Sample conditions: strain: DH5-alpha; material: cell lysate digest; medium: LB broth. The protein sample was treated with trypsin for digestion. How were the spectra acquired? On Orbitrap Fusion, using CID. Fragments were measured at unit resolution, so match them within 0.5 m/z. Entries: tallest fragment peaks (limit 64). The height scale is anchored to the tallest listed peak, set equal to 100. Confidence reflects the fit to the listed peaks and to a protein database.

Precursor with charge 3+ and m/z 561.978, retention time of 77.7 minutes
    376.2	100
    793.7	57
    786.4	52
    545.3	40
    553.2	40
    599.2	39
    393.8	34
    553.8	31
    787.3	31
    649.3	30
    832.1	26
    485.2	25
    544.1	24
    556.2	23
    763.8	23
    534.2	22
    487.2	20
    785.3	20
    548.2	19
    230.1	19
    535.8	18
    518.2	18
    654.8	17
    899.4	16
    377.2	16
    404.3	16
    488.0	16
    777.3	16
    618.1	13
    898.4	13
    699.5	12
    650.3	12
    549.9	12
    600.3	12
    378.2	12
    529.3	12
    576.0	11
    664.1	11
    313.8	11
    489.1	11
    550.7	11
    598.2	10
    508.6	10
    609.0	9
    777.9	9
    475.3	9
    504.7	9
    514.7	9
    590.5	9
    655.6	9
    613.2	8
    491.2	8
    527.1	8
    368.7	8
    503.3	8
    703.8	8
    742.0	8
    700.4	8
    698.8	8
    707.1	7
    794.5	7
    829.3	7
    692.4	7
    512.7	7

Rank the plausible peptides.
[TMT6plex]-SGPQWLHDFVLR (high)

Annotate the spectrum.
786.4 y6; 599.2 b4; 393.8 y6^2; 787.3 y6 isotope; 649.3 y5; 556.2 parent-H2O^3; 534.2 y4; 785.3 b5; 518.2 b7^2; 899.4 y7; 898.4 b6; 650.3 y5 isotope; 600.3 b4 isotope; 576.0 b8^2; 698.8 b10^2

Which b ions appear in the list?
b4, b5, b6, b7, b8 and b10.

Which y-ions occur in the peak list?
y4, y5, y6 and y7.